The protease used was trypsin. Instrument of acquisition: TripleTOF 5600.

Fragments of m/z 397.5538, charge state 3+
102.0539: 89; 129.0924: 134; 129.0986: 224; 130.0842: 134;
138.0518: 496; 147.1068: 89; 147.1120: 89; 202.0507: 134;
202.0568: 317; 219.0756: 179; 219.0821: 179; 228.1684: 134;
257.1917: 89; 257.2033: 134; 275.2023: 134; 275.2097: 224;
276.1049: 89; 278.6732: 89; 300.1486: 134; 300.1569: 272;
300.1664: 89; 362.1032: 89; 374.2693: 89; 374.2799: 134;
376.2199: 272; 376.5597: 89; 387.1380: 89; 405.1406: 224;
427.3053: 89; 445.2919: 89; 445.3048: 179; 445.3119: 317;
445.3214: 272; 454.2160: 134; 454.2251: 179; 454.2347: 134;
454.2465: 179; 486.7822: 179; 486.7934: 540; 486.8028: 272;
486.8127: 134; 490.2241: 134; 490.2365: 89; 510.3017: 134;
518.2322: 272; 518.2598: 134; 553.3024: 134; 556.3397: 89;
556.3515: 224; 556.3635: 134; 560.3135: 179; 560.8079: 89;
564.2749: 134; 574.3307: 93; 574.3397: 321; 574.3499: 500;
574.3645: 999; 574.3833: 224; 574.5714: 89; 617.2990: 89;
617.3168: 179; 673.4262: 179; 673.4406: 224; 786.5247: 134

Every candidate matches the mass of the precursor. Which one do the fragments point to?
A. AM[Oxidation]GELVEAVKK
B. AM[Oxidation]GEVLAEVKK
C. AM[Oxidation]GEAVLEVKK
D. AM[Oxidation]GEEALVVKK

A, i.e. AM[Oxidation]GELVEAVKK.

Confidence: very strong, 99%
Labelled peaks:
y1-NH3: 130.0842
y1: 147.1120
b2: 219.0821
y2: 275.2097
b3: 276.1049
y5-H2O²⁺: 278.6732
internal GEL: 300.1569
y3: 374.2799
prec-CH4SO³⁺: 376.2199
b4-H2O: 387.1380
b4: 405.1406
y4-H2O: 427.3053
y4: 445.3119
b5-CH4SO: 454.2347
y9²⁺: 486.7934
a5: 490.2365
b5: 518.2322
b6-CH4SO: 553.3024
y5-H2O: 556.3397
y10²⁺: 560.3135
y5: 574.3499
b6: 617.2990
y6: 673.4262
y7: 786.5247